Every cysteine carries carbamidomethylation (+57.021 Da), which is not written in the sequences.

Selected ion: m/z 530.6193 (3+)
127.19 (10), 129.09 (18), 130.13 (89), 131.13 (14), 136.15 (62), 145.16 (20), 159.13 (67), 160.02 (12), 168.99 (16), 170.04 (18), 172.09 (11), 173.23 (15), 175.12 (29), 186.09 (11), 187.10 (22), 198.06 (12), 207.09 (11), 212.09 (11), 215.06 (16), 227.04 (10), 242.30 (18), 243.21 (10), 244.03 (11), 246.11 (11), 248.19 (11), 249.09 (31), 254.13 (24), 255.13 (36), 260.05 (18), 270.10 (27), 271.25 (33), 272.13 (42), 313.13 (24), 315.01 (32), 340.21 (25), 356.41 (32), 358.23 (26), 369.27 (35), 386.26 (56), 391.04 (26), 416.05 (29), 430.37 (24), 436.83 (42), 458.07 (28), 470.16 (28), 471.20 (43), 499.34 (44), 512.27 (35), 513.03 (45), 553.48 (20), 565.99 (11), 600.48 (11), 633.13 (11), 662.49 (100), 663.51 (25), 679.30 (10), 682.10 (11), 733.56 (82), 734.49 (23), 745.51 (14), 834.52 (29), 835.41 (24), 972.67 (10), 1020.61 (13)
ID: LSNGVVWTAYINPR [near certain, 99%]
Theoretical neutral mass: 1588.8362 Da
Share of listed intensity explained: 40%
Bonds covered: 10 of 13
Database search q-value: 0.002
Organism: Fusarium oxysporum
Neutral mass: 1588.836 Da
Interpreted peaks:
y1: 175.12
y2: 272.13
y3: 386.26
y4: 499.34
y5: 662.49
y6: 733.56
y7: 834.52
y8: 1020.61
b3: 315.01
b5: 471.20
y2-H2O: 254.13
a2: 173.23
Y immonium: 136.15
W immonium: 159.13
y5 M+1: 663.51
y6 M+1: 734.49

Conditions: The biological material was derived from Fusarium oxysporum f. sp. lycopersici 4287. Apoplastic fluid or culture filtrate concentrated on 3 kDa cutoff Amicon columns, separated by SDS-PAGE, gel pieces excised and in-gel trypsin digested; LC-MS/MS on LTQ Orbitrap Elite. The sample: strain: 4287; extract: secreted proteins, 3 kDa cutoff concentrate, in-gel trypsin digest. Digest: trypsin. Analysis was carried out on LTQ Orbitrap Elite. Fragment m/z values are accurate only to about 0.5.